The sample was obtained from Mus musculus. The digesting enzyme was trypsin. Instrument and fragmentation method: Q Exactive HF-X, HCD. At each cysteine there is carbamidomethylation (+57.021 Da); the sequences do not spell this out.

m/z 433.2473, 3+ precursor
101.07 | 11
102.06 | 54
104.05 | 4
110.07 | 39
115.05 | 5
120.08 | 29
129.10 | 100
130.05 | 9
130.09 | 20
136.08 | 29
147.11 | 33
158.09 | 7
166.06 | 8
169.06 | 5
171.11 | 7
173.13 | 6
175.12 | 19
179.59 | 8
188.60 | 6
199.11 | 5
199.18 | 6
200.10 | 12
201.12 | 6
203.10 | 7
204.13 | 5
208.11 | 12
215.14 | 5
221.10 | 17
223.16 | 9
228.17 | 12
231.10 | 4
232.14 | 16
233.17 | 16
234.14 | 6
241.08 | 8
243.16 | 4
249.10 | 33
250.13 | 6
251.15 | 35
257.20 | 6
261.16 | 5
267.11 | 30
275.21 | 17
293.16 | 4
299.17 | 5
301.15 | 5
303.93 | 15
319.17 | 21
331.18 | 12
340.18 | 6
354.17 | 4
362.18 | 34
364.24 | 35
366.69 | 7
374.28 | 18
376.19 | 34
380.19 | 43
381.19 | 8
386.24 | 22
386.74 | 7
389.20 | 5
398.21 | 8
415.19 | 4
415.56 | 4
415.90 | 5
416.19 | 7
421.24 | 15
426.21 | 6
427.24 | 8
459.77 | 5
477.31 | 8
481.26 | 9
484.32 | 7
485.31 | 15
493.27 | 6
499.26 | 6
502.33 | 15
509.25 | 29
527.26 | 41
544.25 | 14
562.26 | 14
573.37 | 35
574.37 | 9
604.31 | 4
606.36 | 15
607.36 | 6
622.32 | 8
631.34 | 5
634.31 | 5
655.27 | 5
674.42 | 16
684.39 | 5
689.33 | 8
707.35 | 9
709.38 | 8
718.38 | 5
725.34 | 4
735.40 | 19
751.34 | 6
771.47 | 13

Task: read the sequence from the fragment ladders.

Since the precursor at m/z 433.2473 has charge 3+, its neutral mass is 1296.720 Da.

Take water plus a proton (19.018) as the start and read the y series from the C-terminus:
y1 147.11: +128.09 = K
y2 275.21: +128.10 = K
y3 374.28: +99.07 = V
y4 502.33: +128.05 = Q
y5 573.37: +71.04 = A
y6 674.42: +101.05 = T
y7 771.47: +97.05 = P
What remains between the final y ion and the whole peptide (MH+)? 526.26 = a gap, not read here

Here is the b series, read from the N-terminus and starting from a proton (1.007):
b2 267.11: +266.10 = possibly E + H
b3 380.19: +113.08 = L/I
b4 527.26: +147.07 = F

The steps fix {266.10}LFPTAQVKK, where a mass stands for residues that they leave open. L = Leu or Ile.

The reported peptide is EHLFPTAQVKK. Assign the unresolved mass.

266.10 Da is EH, whose residues add up to 266.102.
Calculated mass 1296.719 Da; observed 1296.720 Da.

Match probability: 99%
Peak labels:
m/z 147.11: y1 +K
m/z 275.21: y2 +K
m/z 374.28: y3 +V
m/z 502.33: y4 +Q
m/z 573.37: y5 +A
m/z 674.42: y6 +T
m/z 771.47: y7 +P
m/z 386.24: y7^2
m/z 459.77: y8^2 +F
m/z 267.11: b2 +EH
m/z 380.19: b3 +L
m/z 527.26: b4 +F
m/z 129.10: y1-18
m/z 130.09: y1-17
m/z 257.20: y2-18
m/z 485.31: y4-17
m/z 243.16: y4-17^2
m/z 249.10: b2-18
m/z 362.18: b3-18
m/z 509.25: b4-18
m/z 707.35: b6-18
m/z 102.06: a1
m/z 427.24: prec-18^3
m/z 171.11: internal PT-28
m/z 199.11: internal PT
m/z 200.10: internal AQ
m/z 223.16: internal HL-28
m/z 228.17: internal VK
m/z 233.17: internal LF-28
m/z 251.15: internal HL
m/z 261.16: internal LF
m/z 301.15: internal TAQ
m/z 398.21: internal PTAQ
m/z 101.07: imm. Q
m/z 110.07: imm. H
m/z 120.08: imm. F